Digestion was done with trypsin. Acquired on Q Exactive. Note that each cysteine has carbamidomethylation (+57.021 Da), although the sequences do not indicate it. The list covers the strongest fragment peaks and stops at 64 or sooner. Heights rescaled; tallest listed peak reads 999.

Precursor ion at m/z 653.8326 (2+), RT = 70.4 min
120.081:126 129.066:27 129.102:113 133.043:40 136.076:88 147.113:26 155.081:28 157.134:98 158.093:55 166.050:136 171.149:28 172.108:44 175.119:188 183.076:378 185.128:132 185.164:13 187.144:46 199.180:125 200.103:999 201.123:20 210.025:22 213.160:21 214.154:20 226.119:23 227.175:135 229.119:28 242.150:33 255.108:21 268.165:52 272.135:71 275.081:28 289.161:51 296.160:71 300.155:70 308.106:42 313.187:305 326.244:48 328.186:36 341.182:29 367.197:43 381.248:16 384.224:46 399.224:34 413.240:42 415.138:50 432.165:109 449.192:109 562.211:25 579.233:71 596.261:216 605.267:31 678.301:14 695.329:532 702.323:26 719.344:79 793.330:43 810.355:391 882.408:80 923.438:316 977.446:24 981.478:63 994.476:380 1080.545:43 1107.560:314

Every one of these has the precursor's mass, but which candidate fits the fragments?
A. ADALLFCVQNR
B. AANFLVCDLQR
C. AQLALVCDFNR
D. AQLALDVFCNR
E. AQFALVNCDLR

The answer is AQLALDVFCNR, option D.

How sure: 0.99
Assignments: 120.081 F immonium; 133.043 C(cam) immonium; 157.134 int. LA-CO; 158.093 y1-NH3; 172.108 a2; 175.119 y1; 183.076 b2-NH3; 185.128 int. LA; 200.103 b2; 201.123 int. LD-CO; 214.154 int. QL-CO; 229.119 int. LD; 242.150 int. QL; 272.135 y2-NH3; 275.081 int. CN; 289.161 y2; 296.160 b3-NH3; 300.155 int. ALD; 308.106 int. FC; 313.187 b3; 328.186 int. LDV; 367.197 b4-NH3; 384.224 b4; 399.224 int. ALDV; 413.240 int. LALD; 432.165 y3-NH3; 449.192 y3; 579.233 y4-NH3; 596.261 y4; 678.301 y5-NH3; 695.329 y5; 793.330 y6-NH3; 810.355 y6; 923.438 y7; 977.446 y8-NH3; 994.476 y8; 1107.560 y9